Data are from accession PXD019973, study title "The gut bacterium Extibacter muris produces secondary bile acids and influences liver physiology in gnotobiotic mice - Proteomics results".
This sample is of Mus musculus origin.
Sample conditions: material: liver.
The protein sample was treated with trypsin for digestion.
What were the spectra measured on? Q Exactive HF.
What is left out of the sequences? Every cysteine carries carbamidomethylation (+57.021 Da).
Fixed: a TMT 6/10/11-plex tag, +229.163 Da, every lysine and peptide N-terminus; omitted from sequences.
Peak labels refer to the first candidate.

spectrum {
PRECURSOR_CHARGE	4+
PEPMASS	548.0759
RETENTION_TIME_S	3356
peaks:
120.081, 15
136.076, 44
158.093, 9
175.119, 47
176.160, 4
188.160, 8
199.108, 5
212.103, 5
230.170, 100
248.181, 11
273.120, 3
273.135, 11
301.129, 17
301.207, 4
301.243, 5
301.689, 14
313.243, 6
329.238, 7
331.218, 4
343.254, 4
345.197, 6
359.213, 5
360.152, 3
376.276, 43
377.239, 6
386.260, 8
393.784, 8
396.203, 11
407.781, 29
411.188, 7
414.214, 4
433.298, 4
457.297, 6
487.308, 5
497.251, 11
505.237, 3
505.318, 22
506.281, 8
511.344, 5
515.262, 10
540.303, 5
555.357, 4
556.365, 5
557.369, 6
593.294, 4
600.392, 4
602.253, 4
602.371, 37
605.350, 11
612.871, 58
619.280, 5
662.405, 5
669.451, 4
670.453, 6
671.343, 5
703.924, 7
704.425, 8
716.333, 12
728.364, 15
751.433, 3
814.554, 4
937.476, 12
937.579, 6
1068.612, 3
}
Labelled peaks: 376.276 [y1]; 505.318 [y2]; 602.371 [y3]; 301.689 [y3^2+]; 329.238 [b1]; 457.297 [b2]; 814.554 [b3]; 407.781 [b3^2+]; 555.357 [b6^2+]; 612.871 [b7^2+]; 662.405 [b8^2+]; 487.308 [y2-H2O]; 703.924 [b9-H2O^2+]; 301.243 [a1]; 411.188 [internal-PPTD]; 136.076 [imm Y]; 230.170 [tag ion]; 704.425 [b9-H2O^2+ iso1]
Assignment: VQKPPTDVTYPEK
Confidence: firm, 99%
PTMs: only the fixed ones
Mass error: +1.5 ppm
Matched intensity: 53%
Bond coverage: 9 of 12
Organism: Mus musculus